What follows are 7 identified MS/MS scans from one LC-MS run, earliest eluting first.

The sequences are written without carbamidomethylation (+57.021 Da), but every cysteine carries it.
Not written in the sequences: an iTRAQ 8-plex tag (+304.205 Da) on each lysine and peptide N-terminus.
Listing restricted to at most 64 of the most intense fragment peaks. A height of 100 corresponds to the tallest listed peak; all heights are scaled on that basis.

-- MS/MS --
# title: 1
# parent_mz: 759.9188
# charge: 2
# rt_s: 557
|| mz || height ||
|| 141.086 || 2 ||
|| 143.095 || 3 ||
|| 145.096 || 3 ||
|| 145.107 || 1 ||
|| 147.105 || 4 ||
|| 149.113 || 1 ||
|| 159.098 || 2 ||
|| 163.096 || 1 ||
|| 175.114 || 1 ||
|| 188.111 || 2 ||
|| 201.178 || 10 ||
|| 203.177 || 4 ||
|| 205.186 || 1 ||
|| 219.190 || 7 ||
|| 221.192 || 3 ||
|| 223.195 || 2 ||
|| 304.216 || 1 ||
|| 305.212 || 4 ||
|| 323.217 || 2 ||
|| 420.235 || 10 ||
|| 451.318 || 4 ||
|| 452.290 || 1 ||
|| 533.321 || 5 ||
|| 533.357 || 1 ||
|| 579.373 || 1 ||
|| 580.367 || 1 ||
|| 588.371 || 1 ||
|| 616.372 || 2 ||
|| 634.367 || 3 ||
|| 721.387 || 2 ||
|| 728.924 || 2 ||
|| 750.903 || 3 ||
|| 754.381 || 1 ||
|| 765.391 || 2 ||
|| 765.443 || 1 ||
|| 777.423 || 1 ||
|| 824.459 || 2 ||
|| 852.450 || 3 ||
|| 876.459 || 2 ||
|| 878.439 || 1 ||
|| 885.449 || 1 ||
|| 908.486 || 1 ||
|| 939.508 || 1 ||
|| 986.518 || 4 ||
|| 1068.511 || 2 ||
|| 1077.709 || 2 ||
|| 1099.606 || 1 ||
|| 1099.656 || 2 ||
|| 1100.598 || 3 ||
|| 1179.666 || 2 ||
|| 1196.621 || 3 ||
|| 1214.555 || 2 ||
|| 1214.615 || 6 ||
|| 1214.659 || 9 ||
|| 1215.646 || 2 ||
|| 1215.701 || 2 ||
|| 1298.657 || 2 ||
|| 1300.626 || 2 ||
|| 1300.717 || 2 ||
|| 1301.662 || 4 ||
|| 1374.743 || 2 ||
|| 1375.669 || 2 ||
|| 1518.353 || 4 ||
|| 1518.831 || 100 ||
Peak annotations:
  451.318 y1 +K
  580.367 y2 +E
  885.449 y5 +MSS
  986.518 y6 +T
  1099.606 y7 +L
  420.235 b1 +D
  533.321 b2 +L
  634.367 b3 +T
  852.450 b5 +MS
  1068.511 b7 +SE
  616.372 b3-H2O
  750.903 prec-H2O++
  1518.831 prec
  305.212 tag ion
Candidate peptides:
- DLTMSSEK - 99%
Backbone bonds with an ion: 6 of 7 | Measured neutral mass: 1517.823 Da

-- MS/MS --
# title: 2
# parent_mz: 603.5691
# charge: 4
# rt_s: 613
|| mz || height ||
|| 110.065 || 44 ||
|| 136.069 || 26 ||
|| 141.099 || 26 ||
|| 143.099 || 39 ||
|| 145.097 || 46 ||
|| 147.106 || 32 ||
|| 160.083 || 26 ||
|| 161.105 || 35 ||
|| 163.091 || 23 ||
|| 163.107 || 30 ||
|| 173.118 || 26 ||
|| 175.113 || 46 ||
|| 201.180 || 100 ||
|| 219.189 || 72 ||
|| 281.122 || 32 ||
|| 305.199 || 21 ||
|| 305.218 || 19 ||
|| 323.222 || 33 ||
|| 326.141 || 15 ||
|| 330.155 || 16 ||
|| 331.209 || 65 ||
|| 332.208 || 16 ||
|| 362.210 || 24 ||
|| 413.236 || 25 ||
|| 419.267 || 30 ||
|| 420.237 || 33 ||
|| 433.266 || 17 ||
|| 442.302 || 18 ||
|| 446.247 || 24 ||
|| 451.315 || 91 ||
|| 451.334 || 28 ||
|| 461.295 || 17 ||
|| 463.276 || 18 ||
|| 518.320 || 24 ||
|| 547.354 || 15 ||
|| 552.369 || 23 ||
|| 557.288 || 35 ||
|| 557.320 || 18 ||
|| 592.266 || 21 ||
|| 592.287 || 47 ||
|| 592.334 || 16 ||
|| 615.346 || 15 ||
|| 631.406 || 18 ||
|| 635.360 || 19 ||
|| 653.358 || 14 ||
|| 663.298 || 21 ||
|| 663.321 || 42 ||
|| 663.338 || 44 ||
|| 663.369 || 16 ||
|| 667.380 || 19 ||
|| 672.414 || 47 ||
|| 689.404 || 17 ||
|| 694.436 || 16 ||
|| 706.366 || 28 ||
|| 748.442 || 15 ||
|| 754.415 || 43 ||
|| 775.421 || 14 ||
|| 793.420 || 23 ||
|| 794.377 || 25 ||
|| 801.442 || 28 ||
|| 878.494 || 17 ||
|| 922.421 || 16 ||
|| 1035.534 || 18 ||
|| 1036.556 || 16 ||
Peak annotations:
  451.315 y1 +K
  667.380 y3 +SE
  754.415 y4 +S
  463.276 b2 +GT
  592.334 b3 +E
  706.366 b4 +N
  1035.534 b7 +SLE
Candidate peptides:
- GTENSLEVPSNPQSSEK - 90%
Backbone bonds with an ion: 7 of 16 | Measured neutral mass: 2410.247 Da

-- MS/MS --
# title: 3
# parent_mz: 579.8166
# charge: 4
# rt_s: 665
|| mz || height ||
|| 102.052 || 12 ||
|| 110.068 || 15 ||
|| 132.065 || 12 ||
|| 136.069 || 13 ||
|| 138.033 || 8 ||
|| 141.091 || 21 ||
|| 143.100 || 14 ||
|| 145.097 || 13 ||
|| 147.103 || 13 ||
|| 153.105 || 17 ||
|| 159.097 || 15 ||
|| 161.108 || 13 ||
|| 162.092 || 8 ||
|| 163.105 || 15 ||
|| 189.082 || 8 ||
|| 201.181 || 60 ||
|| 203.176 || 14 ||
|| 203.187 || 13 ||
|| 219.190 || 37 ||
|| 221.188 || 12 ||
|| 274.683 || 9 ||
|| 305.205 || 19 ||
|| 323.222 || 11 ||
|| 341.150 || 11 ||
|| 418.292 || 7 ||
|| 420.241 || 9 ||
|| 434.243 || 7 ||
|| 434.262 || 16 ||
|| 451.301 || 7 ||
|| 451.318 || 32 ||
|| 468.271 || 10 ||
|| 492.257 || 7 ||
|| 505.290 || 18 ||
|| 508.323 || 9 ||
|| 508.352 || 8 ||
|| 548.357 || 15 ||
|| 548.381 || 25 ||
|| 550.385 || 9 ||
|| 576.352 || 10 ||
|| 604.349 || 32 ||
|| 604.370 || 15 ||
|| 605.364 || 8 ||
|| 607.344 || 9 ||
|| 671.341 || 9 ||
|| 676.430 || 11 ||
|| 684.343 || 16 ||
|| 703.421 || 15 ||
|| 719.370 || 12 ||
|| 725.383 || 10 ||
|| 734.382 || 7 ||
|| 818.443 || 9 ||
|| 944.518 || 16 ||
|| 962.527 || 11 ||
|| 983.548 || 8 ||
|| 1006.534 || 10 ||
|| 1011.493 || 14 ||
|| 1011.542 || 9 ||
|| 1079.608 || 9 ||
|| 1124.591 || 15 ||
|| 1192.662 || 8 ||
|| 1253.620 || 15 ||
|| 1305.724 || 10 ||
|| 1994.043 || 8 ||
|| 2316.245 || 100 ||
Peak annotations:
  451.318 y1 +K
  1192.662 y8
  1305.724 y9 +L
  468.271 b1 +Y
  1011.493 b5
  1124.591 b6 +L
  1253.620 b7 +E
  684.343 b8++ +N
  605.364 y3-H2O
  607.344 b2-NH3
Candidate peptides:
- YREEELENLRGDGK - 90%
Backbone bonds with an ion: 6 of 13 | Measured neutral mass: 2315.237 Da

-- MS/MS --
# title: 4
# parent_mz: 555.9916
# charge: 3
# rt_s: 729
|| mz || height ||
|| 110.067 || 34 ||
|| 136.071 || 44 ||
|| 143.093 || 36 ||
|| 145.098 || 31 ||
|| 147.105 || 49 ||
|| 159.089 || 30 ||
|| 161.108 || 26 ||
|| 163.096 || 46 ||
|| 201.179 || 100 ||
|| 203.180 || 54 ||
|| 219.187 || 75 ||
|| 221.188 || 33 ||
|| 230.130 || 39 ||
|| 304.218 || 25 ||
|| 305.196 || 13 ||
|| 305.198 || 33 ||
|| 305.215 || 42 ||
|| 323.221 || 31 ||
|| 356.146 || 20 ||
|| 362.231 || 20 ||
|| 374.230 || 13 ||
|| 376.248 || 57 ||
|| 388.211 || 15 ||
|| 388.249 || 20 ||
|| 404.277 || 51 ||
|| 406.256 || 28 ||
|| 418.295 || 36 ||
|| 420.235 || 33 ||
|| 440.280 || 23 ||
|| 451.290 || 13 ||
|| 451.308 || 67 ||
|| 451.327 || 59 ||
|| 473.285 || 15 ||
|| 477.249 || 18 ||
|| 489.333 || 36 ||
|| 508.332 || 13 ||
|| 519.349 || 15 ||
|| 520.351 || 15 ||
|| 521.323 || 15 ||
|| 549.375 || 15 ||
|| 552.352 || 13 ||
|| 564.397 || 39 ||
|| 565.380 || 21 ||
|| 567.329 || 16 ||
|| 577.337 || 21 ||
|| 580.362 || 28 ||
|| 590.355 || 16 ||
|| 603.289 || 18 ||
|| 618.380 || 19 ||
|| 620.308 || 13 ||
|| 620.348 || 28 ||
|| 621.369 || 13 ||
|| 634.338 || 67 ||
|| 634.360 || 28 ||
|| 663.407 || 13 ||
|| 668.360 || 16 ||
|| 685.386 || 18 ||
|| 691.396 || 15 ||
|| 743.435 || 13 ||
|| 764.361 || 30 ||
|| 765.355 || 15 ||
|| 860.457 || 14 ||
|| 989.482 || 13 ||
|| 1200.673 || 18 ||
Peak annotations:
  451.327 y1 +K
  564.397 y2 +I
  406.256 b1 +T
  634.338 b3 +NN
  860.457 b5 +PE
  989.482 b6 +E
Candidate peptides:
- TNNPEEIIK - 90%
Backbone bonds with an ion: 6 of 8 | Measured neutral mass: 1664.953 Da

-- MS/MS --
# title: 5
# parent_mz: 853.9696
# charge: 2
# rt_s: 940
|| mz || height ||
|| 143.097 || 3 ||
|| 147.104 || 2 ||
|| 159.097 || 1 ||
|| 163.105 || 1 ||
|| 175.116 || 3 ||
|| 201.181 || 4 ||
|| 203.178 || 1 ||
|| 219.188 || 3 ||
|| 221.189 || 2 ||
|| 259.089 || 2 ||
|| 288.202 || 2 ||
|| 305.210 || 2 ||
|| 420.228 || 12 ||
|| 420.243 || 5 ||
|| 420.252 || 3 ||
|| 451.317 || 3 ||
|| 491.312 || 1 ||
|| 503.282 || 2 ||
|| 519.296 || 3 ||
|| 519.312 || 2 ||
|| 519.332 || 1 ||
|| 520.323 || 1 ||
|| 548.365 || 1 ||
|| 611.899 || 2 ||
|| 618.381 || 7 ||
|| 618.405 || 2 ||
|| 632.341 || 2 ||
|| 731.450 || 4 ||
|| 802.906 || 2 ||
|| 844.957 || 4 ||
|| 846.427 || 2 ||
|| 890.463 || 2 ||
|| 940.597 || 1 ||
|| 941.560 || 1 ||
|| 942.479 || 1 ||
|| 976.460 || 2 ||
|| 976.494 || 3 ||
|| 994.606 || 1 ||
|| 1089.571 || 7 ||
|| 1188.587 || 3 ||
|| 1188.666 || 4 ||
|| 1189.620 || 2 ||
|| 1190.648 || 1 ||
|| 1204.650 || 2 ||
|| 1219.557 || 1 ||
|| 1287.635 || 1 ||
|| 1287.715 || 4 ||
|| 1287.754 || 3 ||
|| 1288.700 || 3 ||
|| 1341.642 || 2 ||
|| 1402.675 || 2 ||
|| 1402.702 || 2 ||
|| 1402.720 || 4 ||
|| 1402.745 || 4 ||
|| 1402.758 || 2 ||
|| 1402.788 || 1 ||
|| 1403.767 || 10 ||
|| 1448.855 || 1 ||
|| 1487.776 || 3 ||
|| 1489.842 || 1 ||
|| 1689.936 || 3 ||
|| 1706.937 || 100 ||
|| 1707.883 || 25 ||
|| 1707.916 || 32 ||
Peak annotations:
  175.116 y1 +R
  632.341 y6
  976.460 y9 +SQE
  1089.571 y10 +I
  1287.715 y12 +VV
  420.243 b1 +D
  519.312 b2 +V
  618.381 b3 +V
  731.450 b4 +I
  1204.650 b8
  491.312 a2
  844.957 prec-H2O++
  1706.937 prec
Candidate peptides:
- DVVISQEEGISAR - 90%
Backbone bonds with an ion: 7 of 12 | Organism: Arachis hypogaea | Measured neutral mass: 1705.925 Da

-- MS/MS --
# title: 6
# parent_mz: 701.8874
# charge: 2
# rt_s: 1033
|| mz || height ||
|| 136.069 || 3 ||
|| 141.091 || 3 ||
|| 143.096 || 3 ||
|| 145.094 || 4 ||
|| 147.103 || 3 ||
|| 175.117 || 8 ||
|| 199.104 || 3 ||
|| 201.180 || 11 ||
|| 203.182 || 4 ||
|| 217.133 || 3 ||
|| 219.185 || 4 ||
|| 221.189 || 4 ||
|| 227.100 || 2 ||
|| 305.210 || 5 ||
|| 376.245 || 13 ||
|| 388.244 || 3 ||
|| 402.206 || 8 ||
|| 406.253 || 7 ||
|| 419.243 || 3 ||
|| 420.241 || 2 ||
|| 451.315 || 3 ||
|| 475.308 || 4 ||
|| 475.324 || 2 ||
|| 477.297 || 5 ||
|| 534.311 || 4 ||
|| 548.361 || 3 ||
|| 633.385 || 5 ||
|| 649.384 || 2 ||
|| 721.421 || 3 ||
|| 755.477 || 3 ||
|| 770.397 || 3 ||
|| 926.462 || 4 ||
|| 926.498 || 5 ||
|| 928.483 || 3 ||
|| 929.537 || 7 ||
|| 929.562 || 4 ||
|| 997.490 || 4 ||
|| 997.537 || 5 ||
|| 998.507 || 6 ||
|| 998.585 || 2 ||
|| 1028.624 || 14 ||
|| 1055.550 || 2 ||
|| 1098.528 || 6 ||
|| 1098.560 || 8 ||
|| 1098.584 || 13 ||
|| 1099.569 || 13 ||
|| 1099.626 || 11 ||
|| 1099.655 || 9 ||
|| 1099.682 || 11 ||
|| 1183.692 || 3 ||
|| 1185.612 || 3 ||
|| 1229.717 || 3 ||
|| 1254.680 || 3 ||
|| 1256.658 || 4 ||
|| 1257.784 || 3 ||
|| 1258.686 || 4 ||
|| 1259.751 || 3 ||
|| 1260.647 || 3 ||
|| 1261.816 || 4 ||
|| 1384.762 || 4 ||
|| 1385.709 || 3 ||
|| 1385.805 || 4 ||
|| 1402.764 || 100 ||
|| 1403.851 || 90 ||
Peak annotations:
  175.117 y1 +R
  419.243 y3 +PF
  770.397 y6 +SYT
  926.462 y8 +GV
  997.490 y9 +A
  406.253 b1 +T
  477.297 b2 +A
  534.311 b3 +G
  633.385 b4 +V
  402.206 y3-NH3
  305.210 tag ion
Candidate peptides:
- TAGVSYTPFR - 90%
Backbone bonds with an ion: 6 of 9 | Measured neutral mass: 1401.760 Da

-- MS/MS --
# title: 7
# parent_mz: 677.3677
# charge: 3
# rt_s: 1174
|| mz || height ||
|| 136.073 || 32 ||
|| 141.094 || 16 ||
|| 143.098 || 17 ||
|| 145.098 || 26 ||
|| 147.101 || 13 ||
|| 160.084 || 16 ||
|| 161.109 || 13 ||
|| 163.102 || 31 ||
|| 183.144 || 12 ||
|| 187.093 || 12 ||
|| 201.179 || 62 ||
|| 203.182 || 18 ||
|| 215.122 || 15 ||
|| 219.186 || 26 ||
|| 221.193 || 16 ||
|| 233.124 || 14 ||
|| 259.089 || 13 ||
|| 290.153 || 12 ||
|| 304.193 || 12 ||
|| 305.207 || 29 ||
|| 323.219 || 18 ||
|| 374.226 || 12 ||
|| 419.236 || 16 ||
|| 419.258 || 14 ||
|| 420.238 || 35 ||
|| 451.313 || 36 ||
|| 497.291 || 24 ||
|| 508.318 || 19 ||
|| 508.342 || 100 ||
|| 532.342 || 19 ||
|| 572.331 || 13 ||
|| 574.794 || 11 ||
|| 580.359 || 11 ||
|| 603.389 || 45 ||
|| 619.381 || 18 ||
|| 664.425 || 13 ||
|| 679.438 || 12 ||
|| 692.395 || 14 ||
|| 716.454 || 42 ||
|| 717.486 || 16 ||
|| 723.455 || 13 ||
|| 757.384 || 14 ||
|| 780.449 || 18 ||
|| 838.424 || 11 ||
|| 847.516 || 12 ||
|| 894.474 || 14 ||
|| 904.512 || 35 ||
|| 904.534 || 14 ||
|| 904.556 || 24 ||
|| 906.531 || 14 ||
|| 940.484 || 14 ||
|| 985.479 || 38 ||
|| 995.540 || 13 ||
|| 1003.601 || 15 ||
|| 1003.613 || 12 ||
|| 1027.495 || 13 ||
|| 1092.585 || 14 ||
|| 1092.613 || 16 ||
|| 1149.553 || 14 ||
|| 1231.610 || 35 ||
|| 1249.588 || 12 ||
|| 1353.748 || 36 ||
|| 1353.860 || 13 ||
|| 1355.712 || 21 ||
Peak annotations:
  451.313 y1 +K
  508.342 y2 +G
  780.449 y5 +GSQ
  940.484 y6 +C
  1027.495 y7 +S
  419.258 b1 +N
  532.342 b2 +L
  603.389 b3 +A
  716.454 b4 +L
  847.516 b5 +M
  904.512 b6 +G
  1003.601 b7 +V
  619.381 y3-NH3
Candidate peptides:
- NLALMGVSCGSQGK - 99%
Backbone bonds with an ion: 11 of 13 | Measured neutral mass: 2029.081 Da

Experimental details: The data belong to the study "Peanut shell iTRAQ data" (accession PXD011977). Organism(s): Arachis hypogaea. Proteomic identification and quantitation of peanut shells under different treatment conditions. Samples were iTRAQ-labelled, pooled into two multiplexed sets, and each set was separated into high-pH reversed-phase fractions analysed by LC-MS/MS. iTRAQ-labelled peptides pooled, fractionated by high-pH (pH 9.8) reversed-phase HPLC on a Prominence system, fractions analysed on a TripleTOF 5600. Conditions of this sample: run type: fraction series; material: shell; extract: high-pH reversed-phase peptide fraction; itraq channels: mixed treatment conditions. Protease: trypsin. Mass spectrometer used: TripleTOF 5600.